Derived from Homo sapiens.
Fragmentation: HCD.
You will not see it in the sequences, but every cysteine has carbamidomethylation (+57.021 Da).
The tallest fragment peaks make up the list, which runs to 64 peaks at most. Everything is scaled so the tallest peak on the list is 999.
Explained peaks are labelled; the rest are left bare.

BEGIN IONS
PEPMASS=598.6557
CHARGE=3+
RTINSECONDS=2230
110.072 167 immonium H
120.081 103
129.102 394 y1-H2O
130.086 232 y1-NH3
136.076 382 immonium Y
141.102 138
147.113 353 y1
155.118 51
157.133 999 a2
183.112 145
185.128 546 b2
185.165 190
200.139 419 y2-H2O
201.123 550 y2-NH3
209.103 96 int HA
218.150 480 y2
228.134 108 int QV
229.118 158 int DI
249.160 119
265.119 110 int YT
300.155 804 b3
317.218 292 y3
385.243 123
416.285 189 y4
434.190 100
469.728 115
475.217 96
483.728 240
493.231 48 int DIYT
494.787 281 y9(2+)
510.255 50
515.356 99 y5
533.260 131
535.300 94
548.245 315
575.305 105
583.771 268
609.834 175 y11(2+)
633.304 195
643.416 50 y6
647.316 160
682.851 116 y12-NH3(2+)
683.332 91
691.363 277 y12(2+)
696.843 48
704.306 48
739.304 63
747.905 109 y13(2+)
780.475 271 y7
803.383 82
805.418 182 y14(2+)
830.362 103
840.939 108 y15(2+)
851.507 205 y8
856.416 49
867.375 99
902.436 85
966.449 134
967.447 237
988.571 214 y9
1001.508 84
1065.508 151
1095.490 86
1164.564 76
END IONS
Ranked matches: {"LADIYTEHAHQVVVAK": "99%"}
Formula: C81H128N22O24; Monoisotopic mass: 1792.9472 Da; Source protein: WD repeat-containing protein 1 (WDR1, O75083); Location: 50-65